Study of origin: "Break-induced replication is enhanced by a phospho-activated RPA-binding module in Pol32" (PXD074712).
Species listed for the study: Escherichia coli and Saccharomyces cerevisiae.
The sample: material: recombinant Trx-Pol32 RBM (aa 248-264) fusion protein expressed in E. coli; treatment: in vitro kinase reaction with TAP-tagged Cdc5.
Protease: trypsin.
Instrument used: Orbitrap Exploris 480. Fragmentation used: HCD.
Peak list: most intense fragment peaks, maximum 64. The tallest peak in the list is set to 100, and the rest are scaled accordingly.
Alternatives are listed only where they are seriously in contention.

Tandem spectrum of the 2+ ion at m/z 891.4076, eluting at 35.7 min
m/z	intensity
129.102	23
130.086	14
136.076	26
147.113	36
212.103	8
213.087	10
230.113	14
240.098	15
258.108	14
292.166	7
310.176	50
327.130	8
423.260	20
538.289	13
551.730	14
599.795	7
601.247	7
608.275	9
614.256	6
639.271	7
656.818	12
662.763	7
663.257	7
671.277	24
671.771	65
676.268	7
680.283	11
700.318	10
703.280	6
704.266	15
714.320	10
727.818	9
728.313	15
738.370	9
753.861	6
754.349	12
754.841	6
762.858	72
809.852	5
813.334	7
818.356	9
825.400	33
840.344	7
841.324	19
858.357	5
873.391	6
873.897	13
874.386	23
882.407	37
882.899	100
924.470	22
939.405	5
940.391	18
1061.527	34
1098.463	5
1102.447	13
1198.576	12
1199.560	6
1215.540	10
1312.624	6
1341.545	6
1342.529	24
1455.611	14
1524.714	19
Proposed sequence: QEPDNHHVSAEDLYK
Posterior probability: 99%
Also possible: none in contention
PTMs: none; Molecular formula: C76H112N22O28; Precursor error: -0.6 ppm; Bonds covered: 11 of 14; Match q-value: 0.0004; From protein: Ferric uptake regulation protein (fur, P0A9B1); Residues: 27-41; Taxon: Escherichia coli; Termini: one end was not made by the enzyme; Order not shown by the fragments: Q1-E2, P3-D4, A10-E11
Ions assigned:
129.102	23	y1-H2O
130.086	14	y1-NH3
136.076	26	Imm-Y
147.113	36	y1
212.103	8	unknown
213.087	10	internal PD
230.113	14	a2
240.098	15	b2-H2O
258.108	14	b2
292.166	7	y2-H2O
310.176	50	y2
327.130	8	internal PDN
423.260	20	y3
538.289	13	y4
551.730	14	unknown
599.795	7	y10++
601.247	7	internal PDNHH
608.275	9	unknown
614.256	6	b11-NH3++
639.271	7	unknown
656.818	12	y11++
662.763	7	unknown
663.257	7	unknown
671.277	24	b12-H2O++
671.771	65	b12-NH3++
676.268	7	unknown
680.283	11	b12++
700.318	10	internal PDNHHV
703.280	6	b6-H2O
704.266	15	b6-NH3
714.320	10	unknown
727.818	9	b13-H2O++
728.313	15	b13-NH3++
738.370	9	y6
753.861	6	unknown
754.349	12	y13-NH3++
754.841	6	unknown
762.858	72	y13++
809.852	5	unknown
813.334	7	unknown
818.356	9	b14++
825.400	33	y7
840.344	7	b7-H2O
841.324	19	b7-NH3
858.357	5	b7
873.391	6	unknown
873.897	13	unknown
874.386	23	unknown
882.407	37	prec-H2O++
882.899	100	prec-NH3++
924.470	22	y8
939.405	5	b8-H2O
940.391	18	b8-NH3
1061.527	34	y9
1098.463	5	b10-NH3
1102.447	13	unknown
1198.576	12	y10
1199.560	6	unknown
1215.540	10	unknown
1312.624	6	y11
1341.545	6	b12-H2O
1342.529	24	b12-NH3
1455.611	14	b13-NH3
1524.714	19	y13